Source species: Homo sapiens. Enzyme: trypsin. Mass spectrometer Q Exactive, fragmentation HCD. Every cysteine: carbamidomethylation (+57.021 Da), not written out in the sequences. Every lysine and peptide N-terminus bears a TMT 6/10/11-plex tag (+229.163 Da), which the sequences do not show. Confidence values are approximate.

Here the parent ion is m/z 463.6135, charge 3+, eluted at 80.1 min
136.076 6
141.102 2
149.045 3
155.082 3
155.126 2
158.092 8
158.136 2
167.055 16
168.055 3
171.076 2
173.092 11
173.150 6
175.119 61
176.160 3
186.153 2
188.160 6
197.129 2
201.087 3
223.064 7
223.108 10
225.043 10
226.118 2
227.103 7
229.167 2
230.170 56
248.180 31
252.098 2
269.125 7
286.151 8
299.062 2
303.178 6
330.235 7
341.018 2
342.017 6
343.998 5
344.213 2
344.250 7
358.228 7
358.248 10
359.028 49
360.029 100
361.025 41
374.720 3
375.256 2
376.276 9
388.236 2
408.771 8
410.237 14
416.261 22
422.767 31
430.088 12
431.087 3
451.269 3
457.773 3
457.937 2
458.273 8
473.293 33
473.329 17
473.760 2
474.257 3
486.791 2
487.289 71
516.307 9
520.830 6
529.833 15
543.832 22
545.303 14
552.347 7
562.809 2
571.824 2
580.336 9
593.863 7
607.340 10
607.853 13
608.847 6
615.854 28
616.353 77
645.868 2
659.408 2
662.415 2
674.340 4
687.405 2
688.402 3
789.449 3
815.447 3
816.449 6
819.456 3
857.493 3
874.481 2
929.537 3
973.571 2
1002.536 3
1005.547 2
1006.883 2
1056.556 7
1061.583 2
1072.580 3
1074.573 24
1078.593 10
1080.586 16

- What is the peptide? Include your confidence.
  QKEELQR
Estimated confidence: almost certain
Alternatives: n/a

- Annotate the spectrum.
  175.12 -> y1, 303.18 -> y2, 416.26 -> y3, 545.30 -> y4, 674.34 -> y5, 516.31 -> y6^2, 358.23 -> b1, 358.25 -> b2^2, 422.77 -> b3^2, 973.57 -> b4, 487.29 -> b4^2, 543.83 -> b5^2, 607.85 -> b6^2, 158.09 -> y1-17, 286.15 -> y2-17, 330.24 -> a1, 457.94 -> parent-17^3, 616.35 -> internal-KEE, 230.17 -> cleaved tag

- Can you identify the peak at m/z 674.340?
  The peak at m/z 674.340 is assigned to y5, which represents the last 5 residues (EELQR), charge 1+.

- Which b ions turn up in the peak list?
  b1, b2, b3, b4, b5 and b6.

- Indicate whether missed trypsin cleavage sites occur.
  1 altogether: after K2.

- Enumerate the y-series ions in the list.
  y1, y2, y3, y4, y5 and y6.